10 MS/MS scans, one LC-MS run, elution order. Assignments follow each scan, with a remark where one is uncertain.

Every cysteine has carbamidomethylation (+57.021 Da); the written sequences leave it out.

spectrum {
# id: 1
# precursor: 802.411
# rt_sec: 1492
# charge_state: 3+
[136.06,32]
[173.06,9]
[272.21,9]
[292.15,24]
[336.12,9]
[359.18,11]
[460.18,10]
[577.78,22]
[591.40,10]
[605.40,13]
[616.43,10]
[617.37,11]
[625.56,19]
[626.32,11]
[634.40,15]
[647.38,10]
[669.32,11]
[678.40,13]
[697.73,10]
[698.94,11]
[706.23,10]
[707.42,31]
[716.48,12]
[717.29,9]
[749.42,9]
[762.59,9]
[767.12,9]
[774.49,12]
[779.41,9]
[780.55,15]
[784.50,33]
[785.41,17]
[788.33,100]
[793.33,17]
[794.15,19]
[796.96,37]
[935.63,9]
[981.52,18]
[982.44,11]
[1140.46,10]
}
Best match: [Carbamyl]-VKEHQEVVGSDGSHVGTVDKVR - 30%
Observed mass: 2404.211 Da
Identified fragments: 136.06 -> b2++, 707.42 -> y14++, 577.78 -> y11++, 774.49 -> y7, 359.18 -> y6++, 617.37 -> b11-H2O++, 616.43 -> y5, 647.38 -> b5-H2O, 767.12 -> b14++

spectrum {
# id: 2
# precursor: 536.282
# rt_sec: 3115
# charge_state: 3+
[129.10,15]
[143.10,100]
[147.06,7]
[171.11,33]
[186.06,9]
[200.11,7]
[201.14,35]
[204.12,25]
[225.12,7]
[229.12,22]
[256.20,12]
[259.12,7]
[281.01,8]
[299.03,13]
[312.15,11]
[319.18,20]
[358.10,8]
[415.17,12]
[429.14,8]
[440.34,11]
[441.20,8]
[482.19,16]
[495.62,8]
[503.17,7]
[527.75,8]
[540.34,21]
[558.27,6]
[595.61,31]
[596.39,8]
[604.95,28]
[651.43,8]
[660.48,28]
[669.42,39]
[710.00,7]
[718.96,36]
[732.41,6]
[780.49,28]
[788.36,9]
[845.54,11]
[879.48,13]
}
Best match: GIVEEAEVGKIYN[Deamidated]GK - 99%
Monoisotopic mass: 1605.8250 Da
Explained intensity: 64%
Bond coverage: 10 of 14
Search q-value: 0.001
Observed mass: 1605.824 Da
Residues the ladder does not order: G1-I2, A6-E7, G9-I11
Identified fragments: 143.10 -> a2, 669.42 -> y12++, 718.96 -> y13++, 171.11 -> b2, 660.48 -> y12-H2O++, 780.49 -> y7, 604.95 -> y11++, 204.12 -> y2, 540.34 -> y10++, 319.18 -> y3, 482.19 -> y4, 129.10 -> y1-H2O, 879.48 -> y8, 440.34 -> y8++, 186.06 -> y2-H2O, 200.11 -> b4++, 710.00 -> y13-H2O++, 147.06 -> y1

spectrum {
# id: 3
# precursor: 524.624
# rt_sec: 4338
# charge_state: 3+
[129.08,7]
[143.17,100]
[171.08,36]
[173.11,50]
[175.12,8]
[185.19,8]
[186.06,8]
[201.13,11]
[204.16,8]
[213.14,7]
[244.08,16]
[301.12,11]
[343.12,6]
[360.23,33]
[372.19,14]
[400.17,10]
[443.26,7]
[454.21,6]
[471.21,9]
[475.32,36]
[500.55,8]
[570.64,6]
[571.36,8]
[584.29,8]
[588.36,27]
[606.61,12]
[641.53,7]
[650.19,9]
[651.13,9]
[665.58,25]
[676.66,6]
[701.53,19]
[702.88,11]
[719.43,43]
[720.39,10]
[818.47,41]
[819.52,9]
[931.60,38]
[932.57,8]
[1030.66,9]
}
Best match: GLAGDQVLVMLN[Deamidated]GKR - 98%
Monoisotopic mass: 1570.8501 Da
Explained intensity: 60%
Bond coverage: 9 of 14
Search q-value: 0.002
Observed mass: 1570.850 Da
Residues the ladder does not order: G1-L2, A3-Q6, G13-K14
Identified fragments: 143.17 -> a2, 719.43 -> y6, 818.47 -> y7, 931.60 -> y8, 475.32 -> y4, 171.08 -> b2, 360.23 -> y3, 588.36 -> y5, 701.53 -> y13++, 720.39 -> y6 M+1, 819.52 -> y7 M+1, 1030.66 -> y9, 932.57 -> y8 M+1, 175.12 -> y1, 641.53 -> b7

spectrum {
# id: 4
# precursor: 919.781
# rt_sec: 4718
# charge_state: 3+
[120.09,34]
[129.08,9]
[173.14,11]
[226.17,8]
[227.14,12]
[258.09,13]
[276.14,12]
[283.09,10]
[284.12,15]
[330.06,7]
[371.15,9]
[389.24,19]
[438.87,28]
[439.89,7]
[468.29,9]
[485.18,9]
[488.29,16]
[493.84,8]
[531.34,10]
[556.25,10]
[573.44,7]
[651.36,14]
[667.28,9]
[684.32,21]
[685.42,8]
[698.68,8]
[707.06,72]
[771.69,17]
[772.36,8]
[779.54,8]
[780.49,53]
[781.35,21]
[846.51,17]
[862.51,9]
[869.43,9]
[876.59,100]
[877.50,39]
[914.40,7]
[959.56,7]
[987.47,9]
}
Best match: SLGAKFEEMGFPEGSNAQPGAYVIEK via the M+1 peak - 90%
Monoisotopic mass: 2755.3163 Da
Explained intensity: 56%
Bond coverage: 10 of 25
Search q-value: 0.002
Observed mass: 2756.321 Da (M+1 peak)
Residues the ladder does not order: S1-G3, A4-E8, M9-F11, P12-E13, G14-Q18, G20-A21, E25-K26
Identified fragments: 876.59 -> y8, 780.49 -> y15++, 877.50 -> y8 M+1, 120.09 -> immonium F, 438.87 -> y8++, 389.24 -> y3, 488.29 -> y4, 651.36 -> y5, 258.09 -> b3, 276.14 -> y2, 173.14 -> a2, 667.28 -> y13++, 987.47 -> y9-NH3, 129.08 -> y1-H2O, 371.15 -> y3-H2O, 862.51 -> b8, 779.54 -> y7

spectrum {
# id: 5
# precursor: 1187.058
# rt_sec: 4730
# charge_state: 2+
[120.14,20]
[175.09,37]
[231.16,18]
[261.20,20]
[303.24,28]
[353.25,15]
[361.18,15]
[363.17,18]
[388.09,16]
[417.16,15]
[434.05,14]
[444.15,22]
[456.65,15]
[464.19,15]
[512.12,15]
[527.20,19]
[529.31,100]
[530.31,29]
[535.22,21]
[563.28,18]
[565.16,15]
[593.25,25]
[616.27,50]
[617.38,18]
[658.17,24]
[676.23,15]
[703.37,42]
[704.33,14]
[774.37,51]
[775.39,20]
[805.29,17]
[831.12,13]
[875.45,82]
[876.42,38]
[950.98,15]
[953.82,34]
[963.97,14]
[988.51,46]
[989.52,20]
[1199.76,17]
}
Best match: MEAGGFTEYSTPILTASSPEGAR via the M+1 peak - 99%
Monoisotopic mass: 2371.1002 Da
Explained intensity: 70%
Bond coverage: 11 of 22
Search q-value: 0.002
Observed mass: 2372.101 Da (M+1 peak)
Residues the ladder does not order: M1-E2, A3-G5, T7-I13, P19-E20, G21-A22
Identified fragments: 529.31 -> y5, 875.45 -> y9, 774.37 -> y8, 616.27 -> y6, 988.51 -> y10, 703.37 -> y7, 876.42 -> y9 M+1, 175.09 -> y1, 530.31 -> y5 M+1, 303.24 -> y3, 593.25 -> b6, 261.20 -> b2, 989.52 -> y10 M+1, 120.14 -> immonium F, 775.39 -> y8 M+1, 617.38 -> y6 M+1, 805.29 -> b8-H2O, 361.18 -> a4, 676.23 -> b7-H2O, 565.16 -> a6, 704.33 -> y7 M+1, 963.97 -> y18++, 831.12 -> y16-H2O++

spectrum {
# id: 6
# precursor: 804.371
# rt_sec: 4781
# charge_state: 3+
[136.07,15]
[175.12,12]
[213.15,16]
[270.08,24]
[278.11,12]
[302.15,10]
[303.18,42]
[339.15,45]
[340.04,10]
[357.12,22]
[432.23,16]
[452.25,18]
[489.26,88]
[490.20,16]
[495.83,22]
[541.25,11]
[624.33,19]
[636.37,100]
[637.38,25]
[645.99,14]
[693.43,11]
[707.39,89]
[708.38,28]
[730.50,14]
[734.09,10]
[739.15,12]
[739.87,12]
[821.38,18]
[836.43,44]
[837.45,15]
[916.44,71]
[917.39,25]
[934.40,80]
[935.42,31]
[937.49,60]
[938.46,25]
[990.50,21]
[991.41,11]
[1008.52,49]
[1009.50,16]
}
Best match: [Carbamyl]-AYMTSHSIPDGSIATEAFGEQR - 60%
Observed mass: 2410.091 Da
Identified fragments: 636.37 -> y5, 707.39 -> y6, 489.26 -> y4, 934.40 -> b8, 916.44 -> b8-H2O, 937.49 -> y8, 1008.52 -> y9, 836.43 -> y7, 303.18 -> y2, 935.42 -> b8 M+1, 708.38 -> y6 M+1, 917.39 -> b8-H2O M+1, 938.46 -> y8 M+1, 637.38 -> y5 M+1, 990.50 -> b19++ or y9-H2O, 624.33 -> y12-H2O++, 821.38 -> b7, 490.20 -> y4 M+1, 432.23 -> y3, 1009.50 -> y9 M+1, 136.07 -> immonium Y, 837.45 -> y7 M+1, 730.50 -> y14-H2O++, 645.99 -> b12++, 175.12 -> y1, 278.11 -> b2, 693.43 -> b13-H2O++

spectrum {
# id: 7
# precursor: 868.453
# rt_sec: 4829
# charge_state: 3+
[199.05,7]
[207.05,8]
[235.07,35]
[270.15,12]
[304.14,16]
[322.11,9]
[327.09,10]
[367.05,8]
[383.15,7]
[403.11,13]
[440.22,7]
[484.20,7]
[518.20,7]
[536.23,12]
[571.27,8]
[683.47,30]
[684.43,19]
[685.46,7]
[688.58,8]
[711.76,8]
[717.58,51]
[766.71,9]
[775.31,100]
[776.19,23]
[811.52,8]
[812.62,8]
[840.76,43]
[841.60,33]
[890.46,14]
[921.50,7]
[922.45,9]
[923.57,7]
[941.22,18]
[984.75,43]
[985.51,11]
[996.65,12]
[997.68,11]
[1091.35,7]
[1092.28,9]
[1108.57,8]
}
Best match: M[Oxidation]SSVDVSTVMPNDLINAKPAVAAVR via the M+2 peak - 45%; alternatively M[Oxidation]SSVDVSTVMPN[Deamidated]DLINAKPAVAAVR via the M+1 peak - 35%; alternatively M[Oxidation]SSVDVSTVMPNDLIN[Deamidated]AKPAVAAVR via the M+1 peak - 5%
Observed mass: 2602.337 Da (M+2 peak)
Identified fragments (first sequence): 775.31 -> y15++, 717.58 -> y14-H2O++, 840.76 -> y16++, 235.07 -> b2, 683.47 -> y7, 304.14 -> b3-H2O, 890.46 -> y17++, 403.11 -> b4-H2O, 996.65 -> y10, 536.23 -> b5, 922.45 -> b9, 322.11 -> b3, 811.52 -> y8, 207.05 -> a2, 1091.35 -> y21++, 518.20 -> b5-H2O

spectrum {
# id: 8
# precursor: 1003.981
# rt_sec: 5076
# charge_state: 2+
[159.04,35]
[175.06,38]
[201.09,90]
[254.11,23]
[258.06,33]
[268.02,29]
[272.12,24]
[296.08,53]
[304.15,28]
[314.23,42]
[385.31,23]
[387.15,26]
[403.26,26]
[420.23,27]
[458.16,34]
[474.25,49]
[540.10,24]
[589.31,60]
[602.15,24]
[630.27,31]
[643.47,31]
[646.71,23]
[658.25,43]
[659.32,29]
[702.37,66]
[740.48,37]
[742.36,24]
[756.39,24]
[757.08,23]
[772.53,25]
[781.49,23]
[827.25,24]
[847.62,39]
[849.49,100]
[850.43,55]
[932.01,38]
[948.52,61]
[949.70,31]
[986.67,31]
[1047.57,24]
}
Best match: EAIAN[Deamidated]GCDQVVFLDAVER - 85%
Monoisotopic mass: 2005.9415 Da
Explained intensity: 55%
Bond coverage: 12 of 17
Observed mass: 2005.947 Da
Residues the ladder does not order: E1-A2, N5-Q9
Identified fragments: 849.49 -> y7, 201.09 -> b2, 702.37 -> y6, 948.52 -> y8, 589.31 -> y5, 850.43 -> y7 M+1, 296.08 -> b3-H2O, 474.25 -> y4, 314.23 -> b3, 847.62 -> y15++, 175.06 -> y1, 949.70 -> y8 M+1, 304.15 -> y2, 403.26 -> y3, 1047.57 -> y9, 540.10 -> b6-NH3, 385.31 -> b4

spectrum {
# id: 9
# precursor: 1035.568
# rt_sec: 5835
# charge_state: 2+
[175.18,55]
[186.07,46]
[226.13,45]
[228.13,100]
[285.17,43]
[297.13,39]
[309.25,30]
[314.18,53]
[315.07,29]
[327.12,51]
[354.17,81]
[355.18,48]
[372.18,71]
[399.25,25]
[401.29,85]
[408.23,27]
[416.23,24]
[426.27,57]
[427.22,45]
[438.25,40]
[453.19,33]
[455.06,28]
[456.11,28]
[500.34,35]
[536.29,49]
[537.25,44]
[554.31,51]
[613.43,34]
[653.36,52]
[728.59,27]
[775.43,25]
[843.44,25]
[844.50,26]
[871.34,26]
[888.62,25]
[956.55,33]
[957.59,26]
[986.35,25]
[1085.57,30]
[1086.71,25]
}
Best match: VQGSVTVQNAELDDLVLLR via the M+1 peak - 99%
Monoisotopic mass: 2068.1164 Da
Explained intensity: 49%
Bond coverage: 11 of 18
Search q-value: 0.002
Observed mass: 2069.121 Da (M+1 peak)
Residues the ladder does not order: V1-Q2, V5-A10
Identified fragments: 228.13 -> b2, 401.29 -> y3, 354.17 -> b4-H2O, 372.18 -> b4, 175.18 -> y1, 653.36 -> b7-H2O, 554.31 -> b6-H2O, 285.17 -> b3, 500.34 -> y4, 613.43 -> y5, 956.55 -> y8, 453.19 -> b5-H2O, 1085.57 -> y9, 728.59 -> y6, 957.59 -> y8 M+1, 1086.71 -> y9 M+1, 843.44 -> y7

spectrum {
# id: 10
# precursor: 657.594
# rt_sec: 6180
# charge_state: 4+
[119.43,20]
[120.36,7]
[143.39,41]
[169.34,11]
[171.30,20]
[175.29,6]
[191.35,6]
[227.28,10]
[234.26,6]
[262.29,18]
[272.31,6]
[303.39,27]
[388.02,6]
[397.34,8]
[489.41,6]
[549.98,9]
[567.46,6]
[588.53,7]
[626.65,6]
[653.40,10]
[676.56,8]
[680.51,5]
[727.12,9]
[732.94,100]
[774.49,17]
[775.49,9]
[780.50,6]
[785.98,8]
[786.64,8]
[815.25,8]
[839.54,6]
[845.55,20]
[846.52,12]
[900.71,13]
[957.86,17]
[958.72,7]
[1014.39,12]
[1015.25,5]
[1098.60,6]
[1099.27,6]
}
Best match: AVTCPAIDGIIKEANEVAGEVADKR via the M+1 peak - 80%; alternatively AVTCPAIDGIIKEAN[Deamidated]EVAGEVADKR - 10%
Observed mass: 2626.347 Da (M+1 peak)
Identified fragments (first sequence): 143.39 -> a2, 303.39 -> y2, 171.30 -> b2, 845.55 -> y8, 957.86 -> y18++, 774.49 -> y7, 1014.39 -> y19++, 846.52 -> y8 M+1, 775.49 -> y7 M+1, 815.25 -> y15++, 785.98 -> y22+++, 588.53 -> y5, 272.31 -> b3, 489.41 -> y4, 388.02 -> y7++, 175.29 -> y1

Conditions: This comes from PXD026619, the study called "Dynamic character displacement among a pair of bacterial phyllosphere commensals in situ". Species listed for the study: Rhizobium sp. Leaf68 and Sphingomonas sp. Leaf257. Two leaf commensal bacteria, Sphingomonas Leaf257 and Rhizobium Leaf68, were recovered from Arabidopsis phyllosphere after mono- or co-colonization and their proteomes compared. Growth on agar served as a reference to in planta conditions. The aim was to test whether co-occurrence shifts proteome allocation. Enzyme: trypsin. Note that the data were acquired on Orbitrap Fusion with HCD fragmentation. Fragment m/z values are accurate only to about 0.5.